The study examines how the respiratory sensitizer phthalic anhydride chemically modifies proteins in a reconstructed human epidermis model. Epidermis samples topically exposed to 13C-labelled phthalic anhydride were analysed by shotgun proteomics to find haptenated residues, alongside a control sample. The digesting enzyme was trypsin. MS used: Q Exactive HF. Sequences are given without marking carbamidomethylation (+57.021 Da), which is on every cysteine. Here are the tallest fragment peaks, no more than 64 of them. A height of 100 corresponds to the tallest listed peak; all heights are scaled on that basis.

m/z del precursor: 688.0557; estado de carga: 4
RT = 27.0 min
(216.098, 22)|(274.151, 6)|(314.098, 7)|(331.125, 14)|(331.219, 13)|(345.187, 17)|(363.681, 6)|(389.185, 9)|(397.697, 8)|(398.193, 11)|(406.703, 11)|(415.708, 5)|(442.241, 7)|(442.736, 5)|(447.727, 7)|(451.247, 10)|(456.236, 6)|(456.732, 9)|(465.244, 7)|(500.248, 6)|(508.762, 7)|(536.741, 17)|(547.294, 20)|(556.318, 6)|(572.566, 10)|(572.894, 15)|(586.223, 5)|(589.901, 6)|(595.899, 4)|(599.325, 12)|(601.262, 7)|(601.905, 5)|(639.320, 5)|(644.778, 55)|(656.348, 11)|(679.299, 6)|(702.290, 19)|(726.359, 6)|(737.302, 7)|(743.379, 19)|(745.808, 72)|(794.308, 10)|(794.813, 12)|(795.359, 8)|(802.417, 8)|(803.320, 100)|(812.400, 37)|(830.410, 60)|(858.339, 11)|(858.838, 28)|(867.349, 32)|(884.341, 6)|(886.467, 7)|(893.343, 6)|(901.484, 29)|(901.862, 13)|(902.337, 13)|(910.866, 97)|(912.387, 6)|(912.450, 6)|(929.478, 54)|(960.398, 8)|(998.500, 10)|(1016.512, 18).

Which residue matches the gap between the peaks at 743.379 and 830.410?
The observed gap, 87.031, agrees with the residue mass of serine (S), 87.032.

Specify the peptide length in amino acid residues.
The peptide is 25 residues long.

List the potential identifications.
TSRPR(+0.98)GSSVSQDSDSEGHSEDSERR (very likely, 90%)

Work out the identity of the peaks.
803.320 (y14 2+) | 910.866 (y16 2+) | 745.808 (y13 2+) | 830.410 (b8) | 644.778 (y11 2+) | 929.478 (b9) | 812.400 (b8-H2O) | 867.349 (y15 2+) | 901.484 (a9) | 858.838 (y15-NH3 2+) | 216.098 (internal-SQ) | 547.294 (y4) | 702.290 (y12 2+) | 743.379 (b7) | 1016.512 (b10) | 345.187 (b3) | 536.741 (y9 2+) | 331.125 (internal-SQD) | 331.219 (y2) | 901.862 (y16-H2O 2+) | 599.325 (b5) | 794.813 (y14-NH3 2+) | 656.348 (b6) | 858.339 (y15-H2O 2+) | 406.703 (b8-H2O 2+) | 998.500 (b10-H2O) | 794.308 (y14-H2O 2+) | 456.732 (b9-NH3 2+) | 802.417 (a8) | 960.398 (y17 2+) | 508.762 (b10 2+) | 442.241 (b4) | 601.262 (y10 2+) | 465.244 (b9 2+) | 456.236 (b9-H2O 2+) | 912.450 (b9-NH3) | 274.151 (y4 2+) | 500.248 (b10-NH3 2+) | 363.681 (b7-NH3 2+) | 726.359 (b7-NH3) | 415.708 (b8 2+) | 639.320 (b6-NH3)

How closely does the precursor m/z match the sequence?
Theoretical m/z 688.0556; mass error +0.2 ppm.